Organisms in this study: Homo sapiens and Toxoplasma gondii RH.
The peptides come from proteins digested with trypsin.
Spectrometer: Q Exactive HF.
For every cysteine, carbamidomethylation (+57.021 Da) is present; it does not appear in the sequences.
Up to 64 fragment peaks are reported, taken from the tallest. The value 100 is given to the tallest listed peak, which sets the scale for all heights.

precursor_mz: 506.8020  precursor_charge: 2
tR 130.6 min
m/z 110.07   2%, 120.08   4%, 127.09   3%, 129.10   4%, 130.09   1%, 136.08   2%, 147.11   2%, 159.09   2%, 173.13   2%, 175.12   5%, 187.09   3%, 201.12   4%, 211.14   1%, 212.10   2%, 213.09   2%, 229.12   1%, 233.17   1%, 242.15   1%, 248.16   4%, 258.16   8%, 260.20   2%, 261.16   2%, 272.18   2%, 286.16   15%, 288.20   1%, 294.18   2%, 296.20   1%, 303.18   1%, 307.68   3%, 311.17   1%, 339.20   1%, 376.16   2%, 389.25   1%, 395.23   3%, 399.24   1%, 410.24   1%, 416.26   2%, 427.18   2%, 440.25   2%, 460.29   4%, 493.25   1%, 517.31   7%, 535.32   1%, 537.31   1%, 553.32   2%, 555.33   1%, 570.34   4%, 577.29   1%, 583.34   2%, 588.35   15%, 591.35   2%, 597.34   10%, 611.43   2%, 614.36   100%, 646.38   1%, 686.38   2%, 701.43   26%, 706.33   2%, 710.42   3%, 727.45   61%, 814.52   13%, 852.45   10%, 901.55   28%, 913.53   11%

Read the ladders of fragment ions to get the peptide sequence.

Precursor at m/z 506.8020 and 2+, hence neutral mass 1011.589 Da.

With water plus a proton (19.018) as the starting point, the y ladder from the C-terminus reads:
y1 175.12: +156.10 = R
y2 303.18: +128.06 = Q
y3 416.26: +113.08 = L/I
y4 517.31: +101.05 = T
y5 614.36: +97.05 = P
y6 727.45: +113.09 = L/I
y7 913.53: +186.08 = W
MH+ minus the last y ion: 99.07 = V

b fragments, read from the N-terminus, starting with one proton (1.007):
b2 286.16: +285.15 = a mass that would fit E + R, or V + W
b3 399.24: +113.08 = L/I
b5 597.34: +198.10 = a mass that would fit P + T
b6 710.42: +113.08 = L/I
Interval from the last b ion to the full peptide (MH+ less H2O): 284.17 = a mass that would fit Q + R

Peptide: VWLPTLQR | calculated mass: 1011.587 Da. Caveat: nothing in these steps tells L from I.

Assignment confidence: confident, 99%
Peak assignments: y1 175.12, y2 303.18, y3 416.26, y4 517.31, y5 614.36, y5²⁺ 307.68, y6 727.45, y7 913.53, b2 286.16, b3 399.24, b5 597.34, b6 710.42, a2 258.16, internal LP 211.14, internal LQ 242.15, W immonium 159.09